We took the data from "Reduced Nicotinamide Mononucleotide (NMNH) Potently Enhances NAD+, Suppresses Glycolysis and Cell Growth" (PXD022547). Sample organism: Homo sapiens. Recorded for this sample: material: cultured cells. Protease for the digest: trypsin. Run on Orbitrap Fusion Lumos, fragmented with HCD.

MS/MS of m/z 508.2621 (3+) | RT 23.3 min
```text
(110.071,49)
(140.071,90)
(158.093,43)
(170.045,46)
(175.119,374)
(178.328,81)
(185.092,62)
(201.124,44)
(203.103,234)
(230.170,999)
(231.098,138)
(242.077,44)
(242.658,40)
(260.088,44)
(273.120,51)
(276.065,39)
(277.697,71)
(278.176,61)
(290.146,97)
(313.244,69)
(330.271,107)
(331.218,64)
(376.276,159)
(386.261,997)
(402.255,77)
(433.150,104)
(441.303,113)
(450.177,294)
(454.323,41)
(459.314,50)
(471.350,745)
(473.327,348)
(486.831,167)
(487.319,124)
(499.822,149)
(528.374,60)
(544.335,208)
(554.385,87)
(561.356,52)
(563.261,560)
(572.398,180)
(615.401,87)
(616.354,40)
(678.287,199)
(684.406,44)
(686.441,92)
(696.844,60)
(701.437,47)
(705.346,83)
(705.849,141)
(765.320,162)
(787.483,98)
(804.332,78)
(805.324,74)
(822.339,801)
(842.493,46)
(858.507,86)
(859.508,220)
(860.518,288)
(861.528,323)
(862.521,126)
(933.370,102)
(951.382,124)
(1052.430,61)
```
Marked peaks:
  230.170 cleaved tag
  822.339 y7
  471.350 b2
  563.261 y4
  175.119 y1
  450.177 y3
  203.103 internal TE-CO
  678.287 y5
  572.398 b3
  765.320 y6
  705.849 y10 2+ isotope
  231.098 internal TE
  951.382 y8
  441.303 internal K(tmt)T-H2O
  433.150 y3-NH3
  933.370 y8-H2O
  290.146 y2
  554.385 b3-H2O
  705.346 y10 2+
  804.332 y7-H2O
  277.697 b3-H2O 2+
  1052.430 y9
  273.120 y2-NH3
  459.314 internal K(tmt)T
  701.437 b4
  242.077 internal GSD-H2O
  260.088 internal GSD
  158.093 y1-NH3
  454.323 b2-NH3
  276.065 internal C(cam)D
Sequence: LK(tmt)TEGSDLC(cam)DR, probability 0.99
PTMs: a TMT 6/10/11-plex tag on K2 and carbamidomethylation on C9 | Formula: C59[13C]4H108N17[15N]O23S | Theoretical neutral mass: 1521.7660 Da | Matched intensity: 57% | Cleavages seen: 10 of 10 | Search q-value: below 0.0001 | Source protein: Dolichyl-diphosphooligosaccharide--protein glycosyltransferase subunit 1 (RPN1, P04843) | Protein's organism: Homo sapiens | Precursor neutral mass: 1521.764 Da